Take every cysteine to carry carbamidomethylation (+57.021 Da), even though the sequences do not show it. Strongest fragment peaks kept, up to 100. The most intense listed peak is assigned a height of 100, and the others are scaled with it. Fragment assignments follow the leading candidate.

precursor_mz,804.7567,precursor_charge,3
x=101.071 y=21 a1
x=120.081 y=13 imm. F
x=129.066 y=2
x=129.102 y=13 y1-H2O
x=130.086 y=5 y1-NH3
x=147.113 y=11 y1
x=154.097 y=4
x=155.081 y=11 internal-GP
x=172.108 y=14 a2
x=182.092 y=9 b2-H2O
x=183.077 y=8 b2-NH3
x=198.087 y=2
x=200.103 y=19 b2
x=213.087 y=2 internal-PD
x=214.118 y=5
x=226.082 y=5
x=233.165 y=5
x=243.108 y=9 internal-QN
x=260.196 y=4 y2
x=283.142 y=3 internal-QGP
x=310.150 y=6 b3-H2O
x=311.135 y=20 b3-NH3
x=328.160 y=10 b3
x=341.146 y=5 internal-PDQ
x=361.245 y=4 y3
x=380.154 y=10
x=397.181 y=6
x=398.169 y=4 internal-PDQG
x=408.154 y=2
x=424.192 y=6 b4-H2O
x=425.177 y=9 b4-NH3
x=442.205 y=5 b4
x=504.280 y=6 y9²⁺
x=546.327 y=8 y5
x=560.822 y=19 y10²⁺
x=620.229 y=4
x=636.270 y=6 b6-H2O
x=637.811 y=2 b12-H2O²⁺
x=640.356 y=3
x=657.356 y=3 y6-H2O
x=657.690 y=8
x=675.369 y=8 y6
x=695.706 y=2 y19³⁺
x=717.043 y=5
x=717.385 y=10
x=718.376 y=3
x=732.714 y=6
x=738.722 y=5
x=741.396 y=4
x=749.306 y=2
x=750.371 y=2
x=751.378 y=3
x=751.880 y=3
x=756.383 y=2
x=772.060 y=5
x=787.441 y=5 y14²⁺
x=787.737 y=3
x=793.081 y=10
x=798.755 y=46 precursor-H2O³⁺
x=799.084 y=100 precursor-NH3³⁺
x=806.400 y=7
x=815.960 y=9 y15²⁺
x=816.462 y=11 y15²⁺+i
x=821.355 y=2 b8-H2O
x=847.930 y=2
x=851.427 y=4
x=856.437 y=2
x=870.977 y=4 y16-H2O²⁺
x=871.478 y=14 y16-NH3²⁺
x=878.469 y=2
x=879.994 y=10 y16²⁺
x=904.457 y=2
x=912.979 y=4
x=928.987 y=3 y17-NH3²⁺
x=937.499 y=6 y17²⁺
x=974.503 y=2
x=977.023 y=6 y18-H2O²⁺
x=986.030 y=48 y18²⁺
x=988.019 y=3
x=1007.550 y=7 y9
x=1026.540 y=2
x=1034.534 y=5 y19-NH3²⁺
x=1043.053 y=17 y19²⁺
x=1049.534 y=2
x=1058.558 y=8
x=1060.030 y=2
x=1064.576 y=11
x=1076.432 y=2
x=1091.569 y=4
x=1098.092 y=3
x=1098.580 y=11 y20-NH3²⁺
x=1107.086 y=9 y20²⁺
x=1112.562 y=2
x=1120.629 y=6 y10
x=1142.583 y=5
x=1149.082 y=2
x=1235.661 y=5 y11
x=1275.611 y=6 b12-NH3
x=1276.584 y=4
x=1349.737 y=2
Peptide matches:
1. QAQNPDQGPKLDLGFKEGQTIK | 99%
Mods: none
Theoretical neutral mass: 2411.2445 Da
Error: +1.6 ppm
Backbone bonds with an ion: 15 of 21
From protein: Adaptin ear-binding coat-associated protein 2 (NECAP2, Q9NVZ3)
Order taken from the database: Q1-A2, P9-L11, G14-K16, G18-Q19

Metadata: Species sampled: Homo sapiens. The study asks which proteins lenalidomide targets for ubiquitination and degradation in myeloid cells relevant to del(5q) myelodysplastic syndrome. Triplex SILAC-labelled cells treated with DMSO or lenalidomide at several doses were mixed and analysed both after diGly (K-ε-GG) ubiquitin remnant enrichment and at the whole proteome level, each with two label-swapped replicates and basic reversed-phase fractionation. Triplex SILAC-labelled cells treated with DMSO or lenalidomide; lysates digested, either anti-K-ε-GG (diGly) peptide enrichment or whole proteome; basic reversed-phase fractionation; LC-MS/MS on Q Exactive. Experimental condition: extract: whole proteome; method: triplex SILAC (light/medium/heavy), basic reversed-phase fractionation, Q Exactive; silac mix: light lenalidomide 1 uM, medium lenalidomide 10 uM, heavy DMSO; fraction: 04. Cleaved with trypsin. Method used for fragmentation: HCD.